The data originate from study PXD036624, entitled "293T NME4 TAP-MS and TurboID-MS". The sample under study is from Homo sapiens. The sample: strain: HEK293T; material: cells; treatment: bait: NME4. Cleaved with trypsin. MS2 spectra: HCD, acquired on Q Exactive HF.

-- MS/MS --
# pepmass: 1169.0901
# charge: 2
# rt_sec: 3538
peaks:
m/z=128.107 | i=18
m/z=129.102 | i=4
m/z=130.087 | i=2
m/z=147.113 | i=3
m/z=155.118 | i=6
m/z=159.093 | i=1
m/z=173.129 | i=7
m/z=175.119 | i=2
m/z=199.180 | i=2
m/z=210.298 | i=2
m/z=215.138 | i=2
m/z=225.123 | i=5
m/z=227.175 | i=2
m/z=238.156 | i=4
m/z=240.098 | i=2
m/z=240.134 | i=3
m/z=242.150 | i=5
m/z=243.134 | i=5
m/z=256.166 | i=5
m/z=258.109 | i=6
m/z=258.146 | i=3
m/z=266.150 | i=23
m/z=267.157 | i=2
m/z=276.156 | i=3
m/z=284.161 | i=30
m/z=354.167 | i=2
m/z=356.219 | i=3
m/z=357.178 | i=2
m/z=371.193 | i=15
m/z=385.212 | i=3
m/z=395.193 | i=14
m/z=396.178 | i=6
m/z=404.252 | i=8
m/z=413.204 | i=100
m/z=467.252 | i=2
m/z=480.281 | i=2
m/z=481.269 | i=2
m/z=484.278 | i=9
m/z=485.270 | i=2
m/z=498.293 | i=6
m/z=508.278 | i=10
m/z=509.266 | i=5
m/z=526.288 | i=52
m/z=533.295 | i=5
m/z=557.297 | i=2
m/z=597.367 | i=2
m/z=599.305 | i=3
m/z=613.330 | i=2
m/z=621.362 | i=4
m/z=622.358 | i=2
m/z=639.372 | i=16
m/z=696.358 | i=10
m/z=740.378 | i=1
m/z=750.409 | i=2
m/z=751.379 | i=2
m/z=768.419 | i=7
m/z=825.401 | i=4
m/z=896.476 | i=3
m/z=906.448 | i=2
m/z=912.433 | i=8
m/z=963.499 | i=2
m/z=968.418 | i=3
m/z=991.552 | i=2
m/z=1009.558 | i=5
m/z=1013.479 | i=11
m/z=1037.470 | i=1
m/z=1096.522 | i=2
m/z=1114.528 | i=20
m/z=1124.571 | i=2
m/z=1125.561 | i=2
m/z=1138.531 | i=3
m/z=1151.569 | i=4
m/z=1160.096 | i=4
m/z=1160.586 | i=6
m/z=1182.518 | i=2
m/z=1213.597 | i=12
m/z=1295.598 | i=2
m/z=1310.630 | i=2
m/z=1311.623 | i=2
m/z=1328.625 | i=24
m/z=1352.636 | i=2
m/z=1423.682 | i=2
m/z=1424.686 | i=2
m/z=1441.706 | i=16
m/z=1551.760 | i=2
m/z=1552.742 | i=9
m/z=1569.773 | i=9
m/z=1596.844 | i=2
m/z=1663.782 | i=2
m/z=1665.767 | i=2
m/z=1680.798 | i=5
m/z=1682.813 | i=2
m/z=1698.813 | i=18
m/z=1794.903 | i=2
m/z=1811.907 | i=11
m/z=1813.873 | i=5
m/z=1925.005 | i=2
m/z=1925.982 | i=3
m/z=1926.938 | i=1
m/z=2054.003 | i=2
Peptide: (+42.01)-IQEIIEQLDVTTSEYEKEK, 0.65; alternatively something unlisted, 0.35
Precursor neutral mass: 2336.166 Da
Peaks accounted for:
128.11,a1
129.10,y1-H2O
130.09,y1-NH3
147.11,y1
199.18,internal II-CO
215.14,internal EI-CO
225.12,internal EI-H2O
227.18,internal II
240.10,internal QE-H2O
242.15,internal QL
243.13,internal EI
256.17,a2
258.11,internal QE
258.15,y2-H2O
266.15,b2-H2O
276.16,y2
284.16,b2
356.22,internal EII
357.18,internal QLD
371.19,internal QEI
385.21,a3
395.19,b3-H2O
396.18,b3-NH3
404.25,y3
413.20,b3
484.28,internal QEII
498.29,a4
508.28,b4-H2O
509.27,b4-NH3
526.29,b4
533.30,y4
621.36,b5-H2O
639.37,b5
696.36,y5
750.41,b6-H2O
768.42,b6
825.40,y6
896.48,b7
906.45,y15++
912.43,y7
991.55,b8-H2O
1009.56,b8
1013.48,y8
1096.52,y9-H2O
1114.53,y9
1160.10,precursor-H2O++
1160.59,precursor-NH3++
1213.60,y10
1328.63,y11
1424.69,y12-NH3
1441.71,y12
1551.76,y13-H2O
1552.74,y13-NH3
1569.77,y13
1680.80,y14-H2O
1698.81,y14
1811.91,y15